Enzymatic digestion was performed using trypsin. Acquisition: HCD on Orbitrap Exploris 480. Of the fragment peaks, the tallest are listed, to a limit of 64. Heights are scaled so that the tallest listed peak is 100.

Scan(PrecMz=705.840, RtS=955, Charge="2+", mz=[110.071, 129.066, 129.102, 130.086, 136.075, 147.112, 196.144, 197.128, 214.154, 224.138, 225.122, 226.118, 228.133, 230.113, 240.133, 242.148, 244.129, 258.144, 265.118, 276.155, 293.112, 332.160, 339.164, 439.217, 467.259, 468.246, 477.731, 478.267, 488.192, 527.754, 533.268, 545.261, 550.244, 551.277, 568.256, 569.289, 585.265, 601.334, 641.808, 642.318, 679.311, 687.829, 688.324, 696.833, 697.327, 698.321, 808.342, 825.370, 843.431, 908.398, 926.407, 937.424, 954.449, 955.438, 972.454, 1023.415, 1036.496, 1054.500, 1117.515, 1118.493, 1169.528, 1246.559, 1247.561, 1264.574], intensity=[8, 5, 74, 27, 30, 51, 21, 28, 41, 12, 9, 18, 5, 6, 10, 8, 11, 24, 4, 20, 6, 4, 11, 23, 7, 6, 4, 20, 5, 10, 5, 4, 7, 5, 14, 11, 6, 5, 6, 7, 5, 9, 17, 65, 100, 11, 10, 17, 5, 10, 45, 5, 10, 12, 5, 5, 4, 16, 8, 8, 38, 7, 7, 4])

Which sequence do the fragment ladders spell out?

The neutral mass is 1409.665 Da for the 2+ precursor at m/z 705.840.

The y ladder begins at 19.018 (water plus a proton) and is read from the C-terminus:
y1 147.112: +128.094 = K
y2 276.155: +129.043 = E
y3 439.217: +163.062 = Y
y4 568.256: +129.039 = E
y6 825.370: +257.114 = a gap that fits A + W, or E + Q (order open)
y7 926.407: +101.037 = T
y8 1054.500: +128.093 = K
y9 1169.528: +115.028 = D
Spacing between the final y ion and MH+: 241.14 = a gap that fits L/I + Q (order open)

b fragments, read from the N-terminus, starting with one proton (1.007):
b2 242.148: +241.141 = a gap that fits L/I + Q (order open)
b(n) 972.454: +730.306 = residues not identified by this step
b(n) 1264.574: +292.120 = a gap that fits E + Y (order open)
The gap from the last b ion to the whole peptide (MH+, less water) is 128.09, which corresponds to K

The steps fix [241.141]DKT[257.114]EYEK, where a mass stands for residues that they leave open.

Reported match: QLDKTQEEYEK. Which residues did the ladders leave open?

241.141: QL, 241.143 by calculation
257.114: QE, 257.101 by calculation
Peptide mass: 1409.667 Da (calculated).

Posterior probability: 0.99
What each peak is: {"y_1-H2O": 129.102, "y_1-NH3": 130.086, "imm Y": 136.075, "y_1": 147.112, "a_2": 214.154, "b_2-H2O": 224.138, "b_2-NH3": 225.122, "int. TQ": 230.113, "b_2": 242.148, "int. DK": 244.129, "y_2-H2O": 258.144, "int. EY-CO": 265.118, "y_2": 276.155, "int. EY": 293.112, "b_3-H2O": 339.164, "y_3": 439.217, "b_4-H2O": 467.259, "b_4-NH3": 468.246, "b_8-H2O(2+)": 477.731, "y_8(2+)": 527.754, "y_4-H2O": 550.244, "y_4": 568.256, "b_5-NH3": 569.289, "y_9(2+)": 585.265, "y_10(2+)": 641.808, "precursor-H2O(2+)": 696.833, "precursor-NH3(2+)": 697.327, "y_6-NH3": 808.342, "y_6": 825.370, "y_7-H2O": 908.398, "y_7": 926.407, "b_8-H2O": 954.449, "b_8-NH3": 955.438, "b_8": 972.454, "y_8-H2O": 1036.496, "y_8": 1054.500, "b_9-H2O": 1117.515, "b_9-NH3": 1118.493, "y_9": 1169.528, "b_10-H2O": 1246.559, "b_10-H2O 13C": 1247.561, "b_10": 1264.574}